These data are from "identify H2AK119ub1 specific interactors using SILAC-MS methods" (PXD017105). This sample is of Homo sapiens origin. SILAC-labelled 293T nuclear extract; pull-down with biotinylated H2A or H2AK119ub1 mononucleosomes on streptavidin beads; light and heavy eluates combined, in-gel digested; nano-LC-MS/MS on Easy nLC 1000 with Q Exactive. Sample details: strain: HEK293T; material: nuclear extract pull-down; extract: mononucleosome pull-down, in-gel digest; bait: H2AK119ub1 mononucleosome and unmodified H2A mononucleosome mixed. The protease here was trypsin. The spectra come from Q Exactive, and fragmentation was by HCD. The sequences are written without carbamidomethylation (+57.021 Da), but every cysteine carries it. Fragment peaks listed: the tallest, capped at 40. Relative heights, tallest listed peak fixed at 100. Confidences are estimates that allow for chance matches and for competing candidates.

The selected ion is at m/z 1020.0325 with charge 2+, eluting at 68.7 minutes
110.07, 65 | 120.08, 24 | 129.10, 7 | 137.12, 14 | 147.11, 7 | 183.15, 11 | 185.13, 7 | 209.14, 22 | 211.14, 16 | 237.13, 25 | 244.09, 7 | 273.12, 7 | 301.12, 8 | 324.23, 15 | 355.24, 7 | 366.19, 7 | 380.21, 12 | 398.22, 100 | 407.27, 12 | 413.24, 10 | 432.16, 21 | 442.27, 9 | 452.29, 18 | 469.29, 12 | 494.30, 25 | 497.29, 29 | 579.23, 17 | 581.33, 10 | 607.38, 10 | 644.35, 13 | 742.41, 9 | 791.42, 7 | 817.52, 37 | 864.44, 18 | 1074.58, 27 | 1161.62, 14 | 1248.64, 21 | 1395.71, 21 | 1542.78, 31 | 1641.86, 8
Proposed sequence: FLHVFFSSPLPGEEPIGR[+10.0083] - very high, 99%
PTMs: a heavy SILAC label on R18 | Calculated monoisotopic mass: 2038.0552 Da | Intensity explained: 69% | Cleavages seen: 10 of 17 | Protein match: E3 ubiquitin-protein ligase TRIP12 (TRIP12, Q14669) | Residues: 1189-1206 | Observed mass: 2038.050 Da | Order not shown by the fragments: F1-H3, P9-L10, P11-E13, P15-G17
Assigned peaks:
110.07, 65 H immonium | 120.08, 24 F immonium | 129.10, 7 unknown | 137.12, 14 unknown | 147.11, 7 unknown | 183.15, 11 PL-CO internal | 185.13, 7 y_1 | 209.14, 22 HV-CO internal | 211.14, 16 PL internal | 237.13, 25 HV internal | 244.09, 7 unknown | 273.12, 7 unknown | 301.12, 8 unknown | 324.23, 15 unknown | 355.24, 7 unknown | 366.19, 7 unknown | 380.21, 12 b_3-H2O | 398.22, 100 b_3 | 407.27, 12 unknown | 413.24, 10 unknown | 432.16, 21 unknown | 442.27, 9 unknown | 452.29, 18 y_4 | 469.29, 12 a_4 | 494.30, 25 unknown | 497.29, 29 b_4 | 579.23, 17 unknown | 581.33, 10 y_5 | 607.38, 10 unknown | 644.35, 13 b_5 | 742.41, 9 unknown | 791.42, 7 b_6 | 817.52, 37 unknown | 864.44, 18 y_8 | 1074.58, 27 y_10 | 1161.62, 14 y_11 | 1248.64, 21 y_12 | 1395.71, 21 y_13 | 1542.78, 31 y_14 | 1641.86, 8 y_15